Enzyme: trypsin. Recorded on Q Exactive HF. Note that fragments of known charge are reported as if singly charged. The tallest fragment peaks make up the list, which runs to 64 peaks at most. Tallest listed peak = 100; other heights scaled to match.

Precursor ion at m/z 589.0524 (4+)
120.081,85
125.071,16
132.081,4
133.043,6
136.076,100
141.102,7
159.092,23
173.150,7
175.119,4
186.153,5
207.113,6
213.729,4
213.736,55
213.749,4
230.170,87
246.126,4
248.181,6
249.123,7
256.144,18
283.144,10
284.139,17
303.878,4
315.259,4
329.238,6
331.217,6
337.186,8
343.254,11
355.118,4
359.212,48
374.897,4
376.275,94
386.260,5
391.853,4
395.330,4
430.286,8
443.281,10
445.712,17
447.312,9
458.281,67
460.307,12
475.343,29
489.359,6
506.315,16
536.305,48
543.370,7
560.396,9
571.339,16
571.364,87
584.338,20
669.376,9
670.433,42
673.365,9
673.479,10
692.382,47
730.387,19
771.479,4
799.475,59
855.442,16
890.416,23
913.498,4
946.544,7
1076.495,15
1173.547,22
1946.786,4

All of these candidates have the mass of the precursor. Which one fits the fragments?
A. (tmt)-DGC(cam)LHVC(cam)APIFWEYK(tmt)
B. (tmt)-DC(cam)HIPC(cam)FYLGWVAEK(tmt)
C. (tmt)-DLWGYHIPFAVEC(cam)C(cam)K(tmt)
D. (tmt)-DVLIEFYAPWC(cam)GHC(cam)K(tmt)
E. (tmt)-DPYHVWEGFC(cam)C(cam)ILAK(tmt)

Pick D, (tmt)-DVLIEFYAPWC(cam)GHC(cam)K(tmt).

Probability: 95%
Peak identities: 376.275 is y1; 536.305 is y2; 673.365 is y3; 337.186 is y3^2; 730.387 is y4; 890.416 is y5; 445.712 is y5^2; 1076.495 is y6; 1173.547 is y7; 391.853 is y7^3; 670.433 is b4; 799.475 is b5; 946.544 is b6; 771.479 is a5; 256.144 is internal PW-CO; 284.139 is internal PW; 355.118 is internal C(cam)GH; 120.081 is F immonium; 133.043 is C(cam) immonium; 136.076 is Y immonium; 159.092 is W immonium; 230.170 is cleaved tag